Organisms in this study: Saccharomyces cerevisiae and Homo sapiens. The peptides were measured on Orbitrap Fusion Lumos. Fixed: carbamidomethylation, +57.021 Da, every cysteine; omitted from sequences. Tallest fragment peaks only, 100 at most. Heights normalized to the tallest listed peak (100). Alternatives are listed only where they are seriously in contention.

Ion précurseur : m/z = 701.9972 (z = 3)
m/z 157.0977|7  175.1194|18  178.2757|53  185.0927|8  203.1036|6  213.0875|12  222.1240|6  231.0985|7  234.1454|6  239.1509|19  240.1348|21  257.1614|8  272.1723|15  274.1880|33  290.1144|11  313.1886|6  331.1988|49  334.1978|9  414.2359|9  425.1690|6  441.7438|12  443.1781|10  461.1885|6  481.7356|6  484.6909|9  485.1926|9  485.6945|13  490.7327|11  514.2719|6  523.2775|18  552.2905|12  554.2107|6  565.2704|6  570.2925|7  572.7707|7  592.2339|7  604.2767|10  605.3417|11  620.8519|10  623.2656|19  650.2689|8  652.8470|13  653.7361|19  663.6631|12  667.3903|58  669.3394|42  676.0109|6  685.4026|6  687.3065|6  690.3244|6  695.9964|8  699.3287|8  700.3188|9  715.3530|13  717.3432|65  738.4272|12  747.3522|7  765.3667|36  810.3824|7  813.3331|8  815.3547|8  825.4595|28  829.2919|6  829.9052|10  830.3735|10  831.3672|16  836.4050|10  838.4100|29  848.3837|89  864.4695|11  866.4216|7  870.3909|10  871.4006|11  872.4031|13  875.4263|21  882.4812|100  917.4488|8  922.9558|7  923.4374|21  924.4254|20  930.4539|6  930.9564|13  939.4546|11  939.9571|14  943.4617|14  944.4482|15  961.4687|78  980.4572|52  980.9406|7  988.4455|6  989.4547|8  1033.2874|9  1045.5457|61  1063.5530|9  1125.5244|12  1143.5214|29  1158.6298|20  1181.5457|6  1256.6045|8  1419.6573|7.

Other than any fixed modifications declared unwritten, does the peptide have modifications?
Yes, it bears phosphorylation on T15.

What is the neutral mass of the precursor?
2102.970 Da = 3 × (m/z − 1.00728).

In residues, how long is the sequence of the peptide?
Residues: 18.

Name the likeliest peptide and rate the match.
KQTETEMLYGSAPRT(ph)PSK
Chance of being right: 98%

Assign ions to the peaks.
157.0977 is y3-H2O++; 185.0927 is int. PS; 203.1036 is int. TE-CO; 213.0875 is int. TE-H2O; 231.0985 is int. TE; 234.1454 is y2; 239.1509 is b2-H2O; 240.1348 is b2-NH3; 257.1614 is b2; 313.1886 is y3-H2O; 331.1988 is y3; 334.1978 is y6-H3PO4++; 414.2359 is y4-H3PO4; 441.7438 is y9-H3PO4++; 461.1885 is int. TETE; 490.7327 is y9++; 523.2775 is y10-H3PO4++; 570.2925 is b5-H2O; 667.3903 is y6-H3PO4; 669.3394 is p-H3PO4+++; 695.9964 is p-H2O+++; 699.3287 is b6-H2O; 700.3188 is b6-NH3; 717.3432 is b6; 738.4272 is y7-H3PO4; 747.3522 is y6-H2O; 765.3667 is y6; 825.4595 is y8-H3PO4; 830.3735 is b7-H2O; 836.4050 is y7; 838.4100 is b15-H3PO4++; 848.3837 is b7; 875.4263 is y16-H3PO4++; 882.4812 is y9-H3PO4; 923.4374 is y8; 924.4254 is y16++; 930.4539 is b17-H3PO4++; 930.9564 is b17-H3PO4++ isotope; 939.4546 is y17-H3PO4++; 939.9571 is y17-H3PO4++ isotope; 943.4617 is b8-H2O; 944.4482 is b8-NH3; 961.4687 is b8; 980.4572 is y9; 988.4455 is y17++; 1045.5457 is y10-H3PO4; 1143.5214 is y10; 1158.6298 is y11-H3PO4; 1181.5457 is b10; 1256.6045 is y11; 1419.6573 is b13-NH3

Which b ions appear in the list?
b2, b6, b7, b8 and b10.

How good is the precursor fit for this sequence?
That is an error of -0.5 ppm, since the calculated m/z is 701.9975.